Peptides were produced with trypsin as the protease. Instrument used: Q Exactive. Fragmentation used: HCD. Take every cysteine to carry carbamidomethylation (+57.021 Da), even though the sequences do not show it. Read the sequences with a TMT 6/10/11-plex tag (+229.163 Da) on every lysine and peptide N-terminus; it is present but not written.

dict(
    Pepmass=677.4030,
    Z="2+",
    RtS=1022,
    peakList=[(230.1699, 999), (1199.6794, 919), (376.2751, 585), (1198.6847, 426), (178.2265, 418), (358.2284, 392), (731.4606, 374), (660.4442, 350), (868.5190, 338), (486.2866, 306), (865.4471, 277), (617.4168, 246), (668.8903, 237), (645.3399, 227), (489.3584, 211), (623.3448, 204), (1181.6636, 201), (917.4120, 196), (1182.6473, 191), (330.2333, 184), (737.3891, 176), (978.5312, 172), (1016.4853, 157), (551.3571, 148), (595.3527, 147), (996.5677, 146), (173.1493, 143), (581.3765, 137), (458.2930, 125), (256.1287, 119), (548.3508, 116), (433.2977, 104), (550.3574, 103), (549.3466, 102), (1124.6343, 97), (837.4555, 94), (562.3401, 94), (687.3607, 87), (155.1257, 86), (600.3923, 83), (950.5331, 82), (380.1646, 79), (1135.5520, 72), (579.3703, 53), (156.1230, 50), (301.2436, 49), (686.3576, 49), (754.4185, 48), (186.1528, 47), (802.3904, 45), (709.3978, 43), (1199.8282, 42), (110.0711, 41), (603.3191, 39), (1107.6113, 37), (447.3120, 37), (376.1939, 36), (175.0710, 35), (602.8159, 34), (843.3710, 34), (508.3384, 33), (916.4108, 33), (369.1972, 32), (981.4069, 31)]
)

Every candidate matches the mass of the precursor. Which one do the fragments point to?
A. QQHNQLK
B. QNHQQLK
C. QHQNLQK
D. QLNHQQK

A (QQHNQLK).

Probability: 0.99
Annotation:
376.2751: y1
489.3584: y2
617.4168: y3
731.4606: y4
868.5190: y5
358.2284: b1
486.2866: b2
623.3448: b3
737.3891: b4
369.1972: b4²⁺
865.4471: b5
978.5312: b6
600.3923: y3-NH3
330.2333: a1
458.2930: a2
595.3527: a3
709.3978: a4
837.4555: a5
950.5331: a6
668.8903: p-NH3²⁺
380.1646: QHN internal
110.0711: imm(H)
230.1699: intact tag